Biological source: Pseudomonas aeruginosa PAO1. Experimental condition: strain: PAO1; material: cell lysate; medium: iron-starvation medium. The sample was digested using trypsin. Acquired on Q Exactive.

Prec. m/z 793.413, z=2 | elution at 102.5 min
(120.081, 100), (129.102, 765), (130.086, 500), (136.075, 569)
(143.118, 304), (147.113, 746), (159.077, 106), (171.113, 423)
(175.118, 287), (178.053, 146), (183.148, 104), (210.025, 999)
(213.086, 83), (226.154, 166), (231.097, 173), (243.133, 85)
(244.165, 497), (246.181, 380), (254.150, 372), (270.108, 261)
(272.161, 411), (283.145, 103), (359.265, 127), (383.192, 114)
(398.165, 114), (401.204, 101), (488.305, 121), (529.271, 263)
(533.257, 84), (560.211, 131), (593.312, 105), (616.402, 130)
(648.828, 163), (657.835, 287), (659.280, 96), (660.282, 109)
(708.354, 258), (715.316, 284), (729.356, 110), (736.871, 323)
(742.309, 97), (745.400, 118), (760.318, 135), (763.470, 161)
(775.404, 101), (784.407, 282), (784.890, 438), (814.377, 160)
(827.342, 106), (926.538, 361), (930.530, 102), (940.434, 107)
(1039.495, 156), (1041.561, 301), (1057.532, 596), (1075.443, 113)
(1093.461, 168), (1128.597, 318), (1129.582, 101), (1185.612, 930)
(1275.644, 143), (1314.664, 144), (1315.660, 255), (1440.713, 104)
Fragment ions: 120.081 [F immonium], 129.102 [y_1-H2O], 130.086 [y_1-NH3], 136.075 [Y immonium], 143.118 [a_2], 147.113 [y_1], 159.077 [internal GT], 171.113 [b_2], 213.086 [internal TE-H2O], 231.097 [internal TE], 243.133 [internal EL], 244.165 [a_3], 246.181 [y_2], 254.150 [b_3-H2O], 272.161 [b_3], 359.265 [y_3], 383.192 [b_4-H2O], 401.204 [b_4], 488.305 [y_4], 593.312 [y_10++], 616.402 [y_5], 648.828 [y_11-H2O++], 657.835 [y_11++], 660.282 [b_7], 708.354 [y_12++], 736.871 [y_13++], 763.470 [y_6], 784.407 [prec-H2O++], 784.890 [prec-NH3++], 926.538 [y_7], 1041.561 [y_8], 1128.597 [y_9], 1185.612 [y_10], 1314.664 [y_11]
Top hit: LGTEGSDYFKELVK
Est. probability: 99%
Chemical formula: C72H112N16O24
Calculated mass: 1584.8035 Da
Bonds covered: 13 of 13
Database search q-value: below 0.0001
Taxon: Pseudomonas aeruginosa
Residues whose order the peaks leave open: none